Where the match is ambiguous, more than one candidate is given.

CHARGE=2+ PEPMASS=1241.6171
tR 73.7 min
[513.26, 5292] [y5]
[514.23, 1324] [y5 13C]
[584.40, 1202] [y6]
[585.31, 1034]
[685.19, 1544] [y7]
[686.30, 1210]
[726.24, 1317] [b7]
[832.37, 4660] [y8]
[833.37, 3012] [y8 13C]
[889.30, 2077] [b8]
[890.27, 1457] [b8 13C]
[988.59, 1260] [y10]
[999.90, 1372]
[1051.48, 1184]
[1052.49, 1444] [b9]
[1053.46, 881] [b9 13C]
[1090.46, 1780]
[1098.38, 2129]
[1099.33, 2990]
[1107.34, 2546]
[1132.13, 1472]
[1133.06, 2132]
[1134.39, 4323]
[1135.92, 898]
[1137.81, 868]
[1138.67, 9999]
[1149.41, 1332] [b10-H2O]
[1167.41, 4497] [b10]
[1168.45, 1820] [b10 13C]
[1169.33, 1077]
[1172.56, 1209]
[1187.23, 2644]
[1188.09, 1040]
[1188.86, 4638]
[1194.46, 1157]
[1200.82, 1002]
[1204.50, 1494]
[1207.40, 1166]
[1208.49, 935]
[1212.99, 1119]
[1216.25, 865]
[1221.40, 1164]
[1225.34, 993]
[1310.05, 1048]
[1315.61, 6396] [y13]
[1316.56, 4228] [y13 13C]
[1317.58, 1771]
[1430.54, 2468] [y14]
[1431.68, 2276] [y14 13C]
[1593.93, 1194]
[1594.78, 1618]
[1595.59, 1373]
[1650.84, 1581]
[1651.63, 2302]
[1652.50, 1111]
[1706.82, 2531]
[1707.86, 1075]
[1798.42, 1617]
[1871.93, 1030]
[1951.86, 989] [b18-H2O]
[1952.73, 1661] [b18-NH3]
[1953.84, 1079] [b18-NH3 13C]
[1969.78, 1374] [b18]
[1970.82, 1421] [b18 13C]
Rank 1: [Carbamidomethyl]-VLLNDGGYYDPETGVFTAPLAGR
ID confidence: less likely, 35%
Precursor neutral mass: 2481.220 Da

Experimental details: Peptides were produced with trypsin as the protease. Fragmentation technique: CID. Fragment m/z values are accurate only to about 0.5.